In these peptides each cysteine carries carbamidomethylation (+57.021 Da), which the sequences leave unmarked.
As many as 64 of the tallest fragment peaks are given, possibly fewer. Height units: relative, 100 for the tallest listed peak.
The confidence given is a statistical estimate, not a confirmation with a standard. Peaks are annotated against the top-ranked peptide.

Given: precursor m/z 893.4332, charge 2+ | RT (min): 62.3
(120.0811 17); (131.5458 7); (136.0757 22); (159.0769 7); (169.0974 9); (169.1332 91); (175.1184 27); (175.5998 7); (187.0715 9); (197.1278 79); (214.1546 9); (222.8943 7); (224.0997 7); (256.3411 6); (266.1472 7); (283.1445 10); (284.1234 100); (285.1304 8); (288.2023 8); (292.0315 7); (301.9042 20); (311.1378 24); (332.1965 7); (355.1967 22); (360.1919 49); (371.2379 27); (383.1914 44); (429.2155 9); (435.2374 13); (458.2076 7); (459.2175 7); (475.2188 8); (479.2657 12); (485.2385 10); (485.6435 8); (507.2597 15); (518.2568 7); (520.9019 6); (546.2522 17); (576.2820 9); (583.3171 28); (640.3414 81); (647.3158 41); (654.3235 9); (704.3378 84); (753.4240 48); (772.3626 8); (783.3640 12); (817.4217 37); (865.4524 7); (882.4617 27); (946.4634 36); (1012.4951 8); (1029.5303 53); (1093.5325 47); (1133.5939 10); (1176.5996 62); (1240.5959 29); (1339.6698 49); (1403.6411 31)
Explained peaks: [(284.12, "b3"), (704.34, "y6"), (640.34, "y6-CH4SO"), (1176.60, "y10-CH4SO"), (1029.53, "y9-CH4SO"), (1339.67, "y11-CH4SO"), (360.19, "int PVY"), (753.42, "y7-CH4SO"), (1093.53, "y9"), (383.19, "b4"), (647.32, "y5"), (817.42, "y7"), (946.46, "y8"), (1240.60, "y10"), (583.32, "y5-CH4SO"), (175.12, "y1"), (371.24, "y3-CH4SO"), (882.46, "y8-CH4SO"), (355.20, "a4"), (136.08, "Y immonium"), (546.25, "b5"), (120.08, "F immonium"), (507.26, "int PVYF"), (435.24, "y3"), (783.36, "int PVYFFE"), (654.32, "int PVYFF"), (187.07, "b2"), (288.20, "y2"), (458.21, "int YFF"), (518.26, "a5"), (159.08, "a2")]
Suggested sequence: DAPVYFFELGPDM[+15.9949]LR, probability 99%
Chemical formula: C83H120N18O24S; Matched intensity: 70%; Precursor neutral mass: 1784.852 Da; Order not fixed by the main ion series: D1-A2, P11-D12

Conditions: The protease used was trypsin. Fragmentation: HCD; instrument: Q Exactive.